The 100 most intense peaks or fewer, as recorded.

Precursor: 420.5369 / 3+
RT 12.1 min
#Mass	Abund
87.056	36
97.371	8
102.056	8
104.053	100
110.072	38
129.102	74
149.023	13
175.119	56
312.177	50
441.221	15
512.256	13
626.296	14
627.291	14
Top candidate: KLNMM[+15.9949]NAEHR
Est. probability: 0.50
Other possibilities: KLNM[+15.9949]MNAEHR, 0.50
These differ only in where the modification sits.
Identified fragments for the first candidate:
ion	m/z
imm. N	87.056
imm. E	102.056
imm. M	104.053
imm. H	110.072
y1	175.119
y2	312.177
y3	441.221
y4	512.256
y5	626.296

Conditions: Source species: Escherichia coli. Sample details: run type: fraction series; material: cells; pool: peptides of all growth temperatures (37°C and 42°C); extract: high pH reversed-phase peptide fraction. Digested with trypsin. The instrument used was Q Exactive.